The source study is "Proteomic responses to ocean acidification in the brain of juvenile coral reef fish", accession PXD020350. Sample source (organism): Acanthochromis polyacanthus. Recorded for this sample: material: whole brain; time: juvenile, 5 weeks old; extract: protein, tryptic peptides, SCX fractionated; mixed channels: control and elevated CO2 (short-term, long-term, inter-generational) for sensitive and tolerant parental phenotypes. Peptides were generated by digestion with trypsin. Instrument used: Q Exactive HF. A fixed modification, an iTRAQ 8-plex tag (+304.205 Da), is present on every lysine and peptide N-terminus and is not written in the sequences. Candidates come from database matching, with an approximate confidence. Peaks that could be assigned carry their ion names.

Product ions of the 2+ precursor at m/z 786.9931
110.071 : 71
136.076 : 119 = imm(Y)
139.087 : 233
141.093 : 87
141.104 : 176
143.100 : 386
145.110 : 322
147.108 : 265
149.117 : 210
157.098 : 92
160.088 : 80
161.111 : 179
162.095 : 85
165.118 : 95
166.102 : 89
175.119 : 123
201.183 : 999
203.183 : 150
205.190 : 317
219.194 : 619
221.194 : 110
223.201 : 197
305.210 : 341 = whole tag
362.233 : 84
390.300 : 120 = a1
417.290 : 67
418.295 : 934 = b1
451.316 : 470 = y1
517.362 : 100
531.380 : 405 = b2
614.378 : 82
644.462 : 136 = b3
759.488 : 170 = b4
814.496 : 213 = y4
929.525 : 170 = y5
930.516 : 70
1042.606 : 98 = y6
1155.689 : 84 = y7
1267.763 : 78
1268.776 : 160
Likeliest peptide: IILDYISK (confident, 99%)
Calculated monoisotopic mass: 1571.9748 Da; Precursor error: -2.0 ppm; Explained intensity: 37%; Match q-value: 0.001; From protein: S-acyl fatty acid synthase thioesterase, medium chain (A0A3Q1F2D0); Location: 237-244; Neutral mass: 1571.972 Da; Residues the ladder does not order: Y5-S7